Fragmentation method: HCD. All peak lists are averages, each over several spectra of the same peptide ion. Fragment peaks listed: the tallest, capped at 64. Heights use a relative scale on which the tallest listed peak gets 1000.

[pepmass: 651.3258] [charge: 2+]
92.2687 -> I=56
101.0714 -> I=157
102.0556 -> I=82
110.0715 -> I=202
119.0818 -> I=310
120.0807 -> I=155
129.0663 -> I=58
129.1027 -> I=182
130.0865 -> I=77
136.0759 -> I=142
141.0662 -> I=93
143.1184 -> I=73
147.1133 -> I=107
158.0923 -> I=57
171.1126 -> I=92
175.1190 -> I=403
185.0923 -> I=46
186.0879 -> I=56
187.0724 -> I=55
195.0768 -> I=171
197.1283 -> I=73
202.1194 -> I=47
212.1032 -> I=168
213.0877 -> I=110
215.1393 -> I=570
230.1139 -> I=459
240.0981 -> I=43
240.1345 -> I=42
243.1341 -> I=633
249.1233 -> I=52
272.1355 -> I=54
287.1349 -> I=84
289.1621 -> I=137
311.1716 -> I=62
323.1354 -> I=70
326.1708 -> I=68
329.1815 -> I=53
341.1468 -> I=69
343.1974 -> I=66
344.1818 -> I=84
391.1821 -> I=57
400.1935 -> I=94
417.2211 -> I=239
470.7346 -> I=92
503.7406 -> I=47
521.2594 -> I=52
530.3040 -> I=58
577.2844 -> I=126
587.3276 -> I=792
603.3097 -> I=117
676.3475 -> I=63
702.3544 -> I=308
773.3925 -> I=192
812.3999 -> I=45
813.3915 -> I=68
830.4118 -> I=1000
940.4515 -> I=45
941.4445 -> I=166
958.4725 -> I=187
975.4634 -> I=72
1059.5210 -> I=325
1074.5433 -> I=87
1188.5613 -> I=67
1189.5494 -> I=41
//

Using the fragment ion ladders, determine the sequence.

The precursor sits at m/z 651.3258 with charge 2+, so the neutral mass is 1300.637 Da.

y series | from C-terminus | start H2O + H+ (19.018):
y1 175.1190: +156.1012 = R
y2 289.1621: +114.0431 = N
y3 417.2211: +128.0590 = Q
y4 530.3040: +113.0829 = L/I
y5 587.3276: +57.0236 = G
y6 702.3544: +115.0268 = D
y7 773.3925: +71.0381 = A
y8 830.4118: +57.0193 = G
y9 958.4725: +128.0607 = Q
y10 1059.5210: +101.0485 = T
y11 1188.5613: +129.0403 = E
From the last y ion to the intact peptide (MH+): 113.08 = L/I

b series, read from the N-terminus, starting from a proton (1.007):
b2 243.1341: +242.1268 = a gap, perhaps E + L/I, or K + N
b3 344.1818: +101.0477 = T

The matched peptide is IETQGADGIQNR, calculated mass 1300.637 Da. The ladders do not distinguish L from I.

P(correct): 0.99
Fragment assignments: 101.07 (imm(Q)); 102.06 (imm(E)); 129.07 (int GA); 143.12 (int GI-CO); 158.09 (y1-NH3); 171.11 (int GI); 175.12 (y1); 186.09 (int QG); 187.07 (int AD); 202.12 (int TQ-CO); 212.10 (int TQ-H2O); 215.14 (a2); 230.11 (int TQ); 243.13 (b2); 272.14 (y2-NH3); 287.13 (int TQG); 289.16 (y2); 326.17 (b3-H2O); 344.18 (b3); 400.19 (y3-NH3); 417.22 (y3); 470.73 (y9-H2O++); 521.26 (y10-H2O++); 530.30 (y4); 587.33 (y5); 702.35 (y6); 773.39 (y7); 812.40 (y8-H2O); 813.39 (y8-NH3); 830.41 (y8); 940.45 (y9-H2O); 941.44 (y9-NH3); 958.47 (y9); 1059.52 (y10); 1188.56 (y11); 1189.55 (y11 M+1)